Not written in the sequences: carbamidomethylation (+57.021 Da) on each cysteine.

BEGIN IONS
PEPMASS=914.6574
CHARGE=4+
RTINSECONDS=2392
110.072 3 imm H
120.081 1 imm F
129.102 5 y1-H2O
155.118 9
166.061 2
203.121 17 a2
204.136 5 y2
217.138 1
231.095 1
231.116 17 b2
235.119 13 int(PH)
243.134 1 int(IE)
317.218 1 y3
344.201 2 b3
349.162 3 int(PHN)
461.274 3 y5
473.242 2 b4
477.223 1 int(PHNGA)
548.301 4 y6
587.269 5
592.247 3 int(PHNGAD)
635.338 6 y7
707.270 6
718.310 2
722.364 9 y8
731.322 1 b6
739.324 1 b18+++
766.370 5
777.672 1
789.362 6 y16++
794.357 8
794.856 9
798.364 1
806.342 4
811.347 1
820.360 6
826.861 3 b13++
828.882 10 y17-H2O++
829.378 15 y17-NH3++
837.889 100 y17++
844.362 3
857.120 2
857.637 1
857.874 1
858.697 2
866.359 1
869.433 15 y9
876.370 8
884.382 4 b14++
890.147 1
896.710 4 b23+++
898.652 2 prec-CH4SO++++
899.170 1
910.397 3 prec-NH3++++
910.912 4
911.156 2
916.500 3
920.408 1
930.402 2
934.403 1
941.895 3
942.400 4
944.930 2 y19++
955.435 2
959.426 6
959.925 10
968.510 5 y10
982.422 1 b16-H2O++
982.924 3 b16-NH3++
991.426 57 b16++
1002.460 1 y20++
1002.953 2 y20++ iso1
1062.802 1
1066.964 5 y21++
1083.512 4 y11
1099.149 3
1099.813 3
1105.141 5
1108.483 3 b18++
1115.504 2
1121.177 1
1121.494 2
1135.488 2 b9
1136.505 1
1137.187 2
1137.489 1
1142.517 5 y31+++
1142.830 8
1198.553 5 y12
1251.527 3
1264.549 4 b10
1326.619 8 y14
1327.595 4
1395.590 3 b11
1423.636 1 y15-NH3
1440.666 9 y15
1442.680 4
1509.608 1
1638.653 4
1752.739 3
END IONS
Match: VMIEEEM(+15.99)KEEMKEDVDPHNGADDVFSSSGSLGK (85%); or VMIEEEMKEEM(+15.99)KEDVDPHNGADDVFSSSGSLGK (10%)
Localization is not certain.
Chemical formula: C151H239N39O60S3
Precursor error: -0.2 ppm
Bond coverage: 24 of 32
Protein match: MRG/MORF4L-binding protein (MRGBP, Q9NV56)

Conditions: The material is from Homo sapiens. Peptides were generated by digestion with trypsin. Fragmentation: HCD.